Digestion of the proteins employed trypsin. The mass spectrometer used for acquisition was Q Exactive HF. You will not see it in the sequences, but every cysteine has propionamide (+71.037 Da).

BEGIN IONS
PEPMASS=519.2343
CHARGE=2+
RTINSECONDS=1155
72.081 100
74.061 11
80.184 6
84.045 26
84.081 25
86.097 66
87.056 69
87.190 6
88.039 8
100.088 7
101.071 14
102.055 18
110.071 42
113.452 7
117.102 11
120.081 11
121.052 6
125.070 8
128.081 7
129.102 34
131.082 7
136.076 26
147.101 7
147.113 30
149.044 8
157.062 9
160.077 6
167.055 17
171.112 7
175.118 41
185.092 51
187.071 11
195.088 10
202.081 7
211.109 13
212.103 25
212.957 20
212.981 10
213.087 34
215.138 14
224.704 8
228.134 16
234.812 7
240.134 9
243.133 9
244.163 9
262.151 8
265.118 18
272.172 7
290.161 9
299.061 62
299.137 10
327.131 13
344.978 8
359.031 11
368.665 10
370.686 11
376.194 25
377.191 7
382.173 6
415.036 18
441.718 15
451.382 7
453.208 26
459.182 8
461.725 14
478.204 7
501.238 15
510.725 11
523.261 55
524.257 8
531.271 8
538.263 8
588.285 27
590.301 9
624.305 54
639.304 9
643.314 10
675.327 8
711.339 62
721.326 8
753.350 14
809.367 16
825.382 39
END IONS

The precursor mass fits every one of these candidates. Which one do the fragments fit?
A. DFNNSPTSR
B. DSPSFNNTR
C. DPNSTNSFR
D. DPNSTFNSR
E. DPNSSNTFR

Select D (DPNSTFNSR). b and y ion matches: 3 for A, 2 for B, 8 for C, 10 for D and 7 for E.

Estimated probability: 99%
Interpreted peaks:
175.12 → y1 +R
262.15 → y2 +S
376.19 → y3 +N
523.26 → y4 +F
624.31 → y5 +T
711.34 → y6 +S
825.38 → y7 +N
461.73 → y8 2+ +P
213.09 → b2 +DP
327.13 → b3 +N
453.21 → y8-NH3 2+
88.04 → a1
185.09 → a2
299.14 → a3
510.73 → prec-NH3 2+
74.06 → imm T
87.06 → imm N
120.08 → imm F